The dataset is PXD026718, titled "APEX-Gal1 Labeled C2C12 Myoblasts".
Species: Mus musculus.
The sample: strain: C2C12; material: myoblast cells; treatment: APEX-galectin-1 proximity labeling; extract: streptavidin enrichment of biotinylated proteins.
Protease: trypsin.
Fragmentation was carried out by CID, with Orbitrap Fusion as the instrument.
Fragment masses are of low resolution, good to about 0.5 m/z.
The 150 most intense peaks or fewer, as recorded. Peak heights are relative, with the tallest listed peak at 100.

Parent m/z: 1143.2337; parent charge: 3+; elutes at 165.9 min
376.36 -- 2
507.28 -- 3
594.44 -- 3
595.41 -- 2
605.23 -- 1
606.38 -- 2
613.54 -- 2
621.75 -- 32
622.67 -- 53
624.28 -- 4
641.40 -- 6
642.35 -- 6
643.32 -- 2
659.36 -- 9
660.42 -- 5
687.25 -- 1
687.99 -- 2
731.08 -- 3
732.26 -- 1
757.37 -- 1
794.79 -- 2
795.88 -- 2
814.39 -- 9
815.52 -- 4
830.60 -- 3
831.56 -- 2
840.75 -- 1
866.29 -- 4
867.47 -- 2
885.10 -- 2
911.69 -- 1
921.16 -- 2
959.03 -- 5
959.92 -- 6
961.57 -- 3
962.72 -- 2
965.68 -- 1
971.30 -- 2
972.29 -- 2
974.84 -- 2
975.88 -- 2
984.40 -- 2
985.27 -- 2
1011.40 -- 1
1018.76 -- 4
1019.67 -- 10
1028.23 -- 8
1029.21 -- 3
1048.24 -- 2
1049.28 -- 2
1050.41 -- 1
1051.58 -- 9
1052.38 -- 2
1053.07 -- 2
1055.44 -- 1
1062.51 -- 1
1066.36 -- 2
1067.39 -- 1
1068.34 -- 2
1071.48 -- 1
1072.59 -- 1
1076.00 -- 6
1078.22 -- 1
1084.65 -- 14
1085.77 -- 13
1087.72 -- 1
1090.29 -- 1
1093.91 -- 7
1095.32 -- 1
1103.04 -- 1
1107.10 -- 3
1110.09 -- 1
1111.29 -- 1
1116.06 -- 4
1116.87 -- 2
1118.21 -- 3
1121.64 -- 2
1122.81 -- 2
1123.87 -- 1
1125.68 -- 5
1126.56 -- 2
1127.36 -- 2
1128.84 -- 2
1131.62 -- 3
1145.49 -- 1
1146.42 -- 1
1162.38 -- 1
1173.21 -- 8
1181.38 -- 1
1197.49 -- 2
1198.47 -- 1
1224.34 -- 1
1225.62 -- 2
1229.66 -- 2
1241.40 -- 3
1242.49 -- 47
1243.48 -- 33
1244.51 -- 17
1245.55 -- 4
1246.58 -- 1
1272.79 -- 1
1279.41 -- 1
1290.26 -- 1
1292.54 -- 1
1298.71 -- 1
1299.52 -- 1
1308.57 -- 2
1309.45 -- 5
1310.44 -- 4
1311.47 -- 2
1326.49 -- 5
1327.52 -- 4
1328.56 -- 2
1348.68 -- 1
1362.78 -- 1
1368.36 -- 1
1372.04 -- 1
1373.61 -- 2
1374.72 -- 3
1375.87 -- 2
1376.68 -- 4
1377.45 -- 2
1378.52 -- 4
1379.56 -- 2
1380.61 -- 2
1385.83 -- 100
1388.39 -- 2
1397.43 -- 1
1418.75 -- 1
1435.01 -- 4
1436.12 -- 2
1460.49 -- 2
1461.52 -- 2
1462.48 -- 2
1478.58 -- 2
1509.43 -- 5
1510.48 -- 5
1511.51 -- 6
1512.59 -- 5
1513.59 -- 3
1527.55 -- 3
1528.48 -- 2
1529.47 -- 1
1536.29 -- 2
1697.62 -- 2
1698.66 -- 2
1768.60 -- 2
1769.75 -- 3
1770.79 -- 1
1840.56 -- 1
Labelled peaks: 376.36 = y1, 507.28 = y2, 594.44 = y3, 814.39 = y5, 961.57 = y6, 1242.49 = y9, 621.75 = y9²⁺, 1373.61 = y10, 1460.49 = y11, 959.03 = y15²⁺, 1051.58 = y17²⁺, 1116.06 = y18²⁺, 659.36 = b7, 1197.49 = b12, 1326.49 = b13, 984.40 = b19²⁺, 1028.23 = b20²⁺, 1308.57 = b13-H2O, 1084.65 = b11 or b21-H2O²⁺, 595.41 = y3 M+1, 660.42 = b7 M+1, 815.52 = y5 M+1, 962.72 = y6 M+1, 1198.47 = b12 M+1, 1243.48 = y9 M+1, 1327.52 = b13 M+1, 1461.52 = y11 M+1
Shortlist: {"STGLNSVPSQILEGQWAAQSMPPSFGYSMK[TMT6plex]": "99%"}
Chemical formula: C149[13C]4H236N37[15N]O47S2
Error: +0.0 ppm
Bond coverage: 12 of 29
Species: Mus musculus
Precursor neutral mass: 3426.679 Da
Order not shown by the fragments: S1-V7, P8-L12, G14-Q15, W16-Q19, P22-S24, G26-Y27